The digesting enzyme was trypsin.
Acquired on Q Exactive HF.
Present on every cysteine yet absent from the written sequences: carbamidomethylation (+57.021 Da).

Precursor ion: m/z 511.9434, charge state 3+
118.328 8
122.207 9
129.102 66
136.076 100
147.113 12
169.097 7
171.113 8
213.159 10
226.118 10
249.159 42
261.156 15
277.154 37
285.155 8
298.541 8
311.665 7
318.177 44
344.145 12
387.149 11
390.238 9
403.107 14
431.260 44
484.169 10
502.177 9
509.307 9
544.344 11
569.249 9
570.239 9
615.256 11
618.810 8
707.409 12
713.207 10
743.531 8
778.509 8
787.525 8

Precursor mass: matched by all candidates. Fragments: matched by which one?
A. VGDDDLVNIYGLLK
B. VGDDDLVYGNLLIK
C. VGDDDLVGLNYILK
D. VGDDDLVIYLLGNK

The answer is D. How many b and y ions does each candidate match? 4 for A, 4 for B, 4 for C and 9 for D.

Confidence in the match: very strong
Explained peaks: 129.102 -> a2, 136.076 -> imm(Y), 147.113 -> y1, 171.113 -> int. LG, 213.159 -> int. LV, 249.159 -> int. IY-CO, 261.156 -> y2, 277.154 -> int. IY, 285.155 -> int. LGN, 318.177 -> y3, 344.145 -> int. DDL, 387.149 -> b4, 390.238 -> int. IYL, 403.107 -> int. GDDD, 431.260 -> y4, 484.169 -> b5-H2O, 502.177 -> b5, 544.344 -> y5, 615.256 -> b6, 707.409 -> y6